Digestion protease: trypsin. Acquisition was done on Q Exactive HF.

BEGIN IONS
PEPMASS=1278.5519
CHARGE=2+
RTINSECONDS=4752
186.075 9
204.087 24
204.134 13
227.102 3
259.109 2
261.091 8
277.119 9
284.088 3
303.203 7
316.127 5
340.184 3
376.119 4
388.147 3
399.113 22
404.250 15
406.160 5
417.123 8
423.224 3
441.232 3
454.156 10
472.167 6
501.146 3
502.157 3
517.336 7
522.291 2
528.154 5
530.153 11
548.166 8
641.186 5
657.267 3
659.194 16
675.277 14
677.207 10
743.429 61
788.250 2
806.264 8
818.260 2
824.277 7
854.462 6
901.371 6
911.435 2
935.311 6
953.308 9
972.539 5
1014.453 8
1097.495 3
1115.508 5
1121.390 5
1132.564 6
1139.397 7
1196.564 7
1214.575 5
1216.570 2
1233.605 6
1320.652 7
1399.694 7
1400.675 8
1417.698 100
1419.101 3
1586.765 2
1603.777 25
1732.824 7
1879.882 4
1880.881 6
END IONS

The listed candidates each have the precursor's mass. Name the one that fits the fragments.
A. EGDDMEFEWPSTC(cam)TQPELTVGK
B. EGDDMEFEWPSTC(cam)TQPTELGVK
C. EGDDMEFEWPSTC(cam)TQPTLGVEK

The answer is EGDDMEFEWPSTC(cam)TQPELTVGK, option A. b and y ions matched to peaks: 19 for A, 16 for B and 15 for C.

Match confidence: 0.99
Explained peaks:
204.134 y2
227.102 int(PE)
259.109 int(EF-H2O)
261.091 int(ME)
277.119 int(EF)
284.088 b3-H2O
303.203 y3
316.127 int(EW)
340.184 int(PEL)
376.119 int(DME)
388.147 int(EFE-H2O)
399.113 b4-H2O
404.250 y4
406.160 int(EFE)
417.123 b4
441.232 int(PELT)
517.336 y5
530.153 b5-H2O
548.166 b5
659.194 b6-H2O
675.277 int(PSTC(cam)TQ)
677.207 b6
743.429 y7
806.264 b7-H2O
824.277 b7
854.462 y8-NH3
935.311 b8-H2O
953.308 b8
972.539 y9
1121.390 b9-H2O
1132.564 y10
1139.397 b9
1233.605 y11
1320.652 y12
1399.694 y13-H2O
1400.675 y13-NH3
1417.698 y13
1586.765 y14-NH3
1603.777 y14
1732.824 y15
1879.882 y16
1880.881 y16 M+1